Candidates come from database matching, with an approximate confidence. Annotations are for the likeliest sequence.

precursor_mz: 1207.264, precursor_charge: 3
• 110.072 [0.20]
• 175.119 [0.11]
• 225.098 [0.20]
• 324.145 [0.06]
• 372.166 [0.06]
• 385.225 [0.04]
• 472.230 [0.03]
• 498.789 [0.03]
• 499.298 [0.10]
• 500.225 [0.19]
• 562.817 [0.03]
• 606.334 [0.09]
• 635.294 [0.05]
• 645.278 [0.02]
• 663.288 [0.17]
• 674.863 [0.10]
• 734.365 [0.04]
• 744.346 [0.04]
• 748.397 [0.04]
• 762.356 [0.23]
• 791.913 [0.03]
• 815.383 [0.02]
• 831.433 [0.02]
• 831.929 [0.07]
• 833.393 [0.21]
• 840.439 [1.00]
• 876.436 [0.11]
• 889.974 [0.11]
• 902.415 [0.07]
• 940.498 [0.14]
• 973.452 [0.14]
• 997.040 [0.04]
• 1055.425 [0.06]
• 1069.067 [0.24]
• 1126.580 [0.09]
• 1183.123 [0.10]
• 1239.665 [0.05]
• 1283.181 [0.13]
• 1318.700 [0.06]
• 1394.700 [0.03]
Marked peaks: 110.072 = Imm-H; 175.119 = y1; 225.098 = b2; 372.166 = b3; 385.225 = y6++; 472.230 = a4; 498.789 = y8++; 499.298 = y4; 500.225 = b4; 562.817 = y9++; 606.334 = y10++; 635.294 = a5; 645.278 = b5-H2O; 663.288 = b5; 674.863 = y11++; 734.365 = a6; 744.346 = b6-H2O; 748.397 = y12++; 762.356 = b6; 791.913 = y13++; 815.383 = b7-H2O; 831.433 = y14-H2O++; 831.929 = y14-NH3++; 833.393 = b7; 840.439 = y14++; 889.974 = y15++; 940.498 = y16++; 997.040 = y17++; 1055.425 = b9; 1069.067 = y19++; 1126.580 = y20++; 1183.123 = y21++; 1239.665 = y22++; 1283.181 = y23++; 1318.700 = y24++
Call: HSFQYVAC(triox)ASLLDGSITVPSFHSQQVNRPQVR
P(correct): 90%
Modified residues: trioxidation on C8 | Calculated mass: 3618.7638 Da | Matched intensity: 91% | Bonds covered: 25 of 31 | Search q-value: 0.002 | Protein's organism: Mus musculus | Stretches of unproven order: H1-S2, G14-S15, Q25-V26, N27-R28, P29-V31

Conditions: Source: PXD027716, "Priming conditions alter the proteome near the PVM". Sample organism: Mus musculus. Conditions of this sample: strain: T. gondii ME49 expressing GFP and luciferase; material: bone marrow-derived dendritic cells; treatment: Toxoplasma gondii infection; time: 2 h post-infection. The protein sample was treated with trypsin for digestion. Note that the data were acquired on Q Exactive HF with HCD fragmentation.